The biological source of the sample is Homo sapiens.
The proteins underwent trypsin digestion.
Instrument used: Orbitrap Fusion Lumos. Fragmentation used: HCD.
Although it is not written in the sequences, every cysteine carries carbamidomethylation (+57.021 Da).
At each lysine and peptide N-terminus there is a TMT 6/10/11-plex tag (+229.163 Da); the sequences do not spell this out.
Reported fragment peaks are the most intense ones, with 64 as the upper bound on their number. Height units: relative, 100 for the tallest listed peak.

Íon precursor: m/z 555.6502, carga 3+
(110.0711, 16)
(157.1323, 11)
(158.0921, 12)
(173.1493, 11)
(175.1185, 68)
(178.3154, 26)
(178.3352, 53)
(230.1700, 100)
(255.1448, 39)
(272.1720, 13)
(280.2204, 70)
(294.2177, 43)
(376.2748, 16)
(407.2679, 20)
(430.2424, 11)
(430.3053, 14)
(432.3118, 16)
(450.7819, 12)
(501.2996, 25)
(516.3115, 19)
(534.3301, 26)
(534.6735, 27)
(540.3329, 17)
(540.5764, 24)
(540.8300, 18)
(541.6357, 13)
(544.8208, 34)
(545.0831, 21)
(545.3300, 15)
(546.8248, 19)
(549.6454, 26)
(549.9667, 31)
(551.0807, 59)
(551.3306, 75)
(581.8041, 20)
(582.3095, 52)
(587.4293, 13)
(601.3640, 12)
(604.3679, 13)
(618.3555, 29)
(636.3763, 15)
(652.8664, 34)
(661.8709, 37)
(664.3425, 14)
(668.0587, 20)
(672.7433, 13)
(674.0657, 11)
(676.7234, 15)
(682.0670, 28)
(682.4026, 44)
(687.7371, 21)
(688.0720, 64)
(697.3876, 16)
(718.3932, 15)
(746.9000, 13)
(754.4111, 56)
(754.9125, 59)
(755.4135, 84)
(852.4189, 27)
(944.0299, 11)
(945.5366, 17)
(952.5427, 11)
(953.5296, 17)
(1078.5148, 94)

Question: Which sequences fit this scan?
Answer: KPESTSFSAPR
Estimated confidence: 99%

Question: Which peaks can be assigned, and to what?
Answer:
230.17 → whole tag
1078.51 → y10
175.12 → y1
294.22 → b1^2+
255.14 → y2-17
661.87 → b8^2+
652.87 → b8-18^2+
544.82 → b6^2+
618.36 → b7^2+
852.42 → y8
549.65 → prec-18^3+
501.30 → b5^2+
407.27 → b3^2+
697.39 → b9^2+
664.34 → y6
272.17 → y2
587.43 → b1
158.09 → y1-17
450.78 → b4^2+
430.24 → y4

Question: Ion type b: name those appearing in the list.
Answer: b1, b3, b4, b5, b6, b7, b8 and b9.

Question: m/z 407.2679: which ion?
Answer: That's b3^2+ at m/z 407.2679, in other words the first 3 residues (KPE), charge 2+.